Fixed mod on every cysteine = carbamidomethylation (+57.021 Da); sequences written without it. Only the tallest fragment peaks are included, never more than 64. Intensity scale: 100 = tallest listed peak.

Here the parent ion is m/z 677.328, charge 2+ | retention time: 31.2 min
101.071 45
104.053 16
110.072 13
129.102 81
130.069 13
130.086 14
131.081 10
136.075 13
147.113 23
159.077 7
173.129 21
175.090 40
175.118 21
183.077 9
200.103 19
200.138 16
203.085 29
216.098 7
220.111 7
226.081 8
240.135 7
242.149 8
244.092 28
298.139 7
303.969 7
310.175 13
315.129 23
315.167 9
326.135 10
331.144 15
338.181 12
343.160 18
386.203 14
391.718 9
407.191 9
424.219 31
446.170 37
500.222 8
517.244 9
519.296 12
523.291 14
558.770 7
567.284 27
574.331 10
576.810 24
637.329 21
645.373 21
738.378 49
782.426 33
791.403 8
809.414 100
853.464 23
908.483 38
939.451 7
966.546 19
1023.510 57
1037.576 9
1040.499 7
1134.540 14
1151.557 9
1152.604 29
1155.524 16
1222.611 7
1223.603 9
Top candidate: MAQDVATNVNYK (confident)
Formula: C57H92N16O20S
Theoretical neutral mass: 1352.6395 Da
Intensity explained: 65%
From protein: Nebulin (Neb, A0A571BF58)
Protein positions: 1390-1401
Species: Mus musculus
Precursor neutral mass: 1352.641 Da
Stretches of unproven order: none
Labelled peaks: 147.11 -> y1 | 310.18 -> y2 | 424.22 -> y3 | 523.29 -> y4 | 637.33 -> y5 | 738.38 -> y6 | 809.41 -> y7 | 908.48 -> y8 | 1023.51 -> y9 | 1222.61 -> y11 | 203.09 -> b2 | 331.14 -> b3 | 446.17 -> b4 | 129.10 -> y1-H2O | 130.09 -> y1-NH3 | 407.19 -> y3-NH3 | 791.40 -> y7-H2O | 1134.54 -> y10-NH3 | 567.28 -> y10-H2O++ | 175.09 -> a2 | 200.10 -> internal AQ | 216.10 -> internal TN | 244.09 -> internal QD | 315.13 -> internal AQD | 315.17 -> internal TNV | 343.16 -> internal QDV | 386.20 -> internal VATN | 101.07 -> immonium Q | 104.05 -> immonium M | 136.08 -> immonium Y

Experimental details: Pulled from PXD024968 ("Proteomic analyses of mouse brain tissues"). The sample was prepared from Mus musculus. The proteins underwent trypsin digestion. MS2 spectra: HCD, acquired on Q Exactive HF.